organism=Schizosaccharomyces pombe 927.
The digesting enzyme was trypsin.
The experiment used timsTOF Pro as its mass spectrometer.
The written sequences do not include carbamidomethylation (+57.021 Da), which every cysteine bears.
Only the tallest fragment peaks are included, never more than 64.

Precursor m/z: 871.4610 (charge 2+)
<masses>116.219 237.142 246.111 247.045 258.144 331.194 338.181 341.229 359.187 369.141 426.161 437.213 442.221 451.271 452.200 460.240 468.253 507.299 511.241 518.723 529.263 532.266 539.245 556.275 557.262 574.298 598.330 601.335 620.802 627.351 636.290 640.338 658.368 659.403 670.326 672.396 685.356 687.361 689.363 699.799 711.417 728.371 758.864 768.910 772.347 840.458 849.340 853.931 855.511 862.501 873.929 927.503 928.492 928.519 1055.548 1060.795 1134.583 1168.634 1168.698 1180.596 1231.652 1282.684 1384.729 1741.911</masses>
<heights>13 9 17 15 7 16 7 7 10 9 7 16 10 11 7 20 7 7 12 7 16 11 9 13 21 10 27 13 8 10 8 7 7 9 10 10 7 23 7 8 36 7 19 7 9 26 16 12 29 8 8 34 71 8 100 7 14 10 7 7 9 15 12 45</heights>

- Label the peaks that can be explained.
  338.181 is y2+ +YR, 451.271 is y3+ +L, 598.330 is y4+ +F, 711.417 is y5+ +I, 840.458 is y6+ +E, 927.503 is y7+ +S, 1055.548 is y8+ +Q, 1168.634 is y9+ +I, 1282.684 is y10+ +N, 246.111 is b3+ +STG, 359.187 is b4+ +L, 460.240 is b5+ +T, 687.361 is b7+ +NI, 768.910 is y13-NH3++, 442.221 is b5-H2O+, 556.275 is b6-H2O+, 557.262 is b6-NH3+, 1741.911 is prec+

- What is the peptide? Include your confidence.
  STGLTNIQSEIFLYR
How sure: very strong, 99%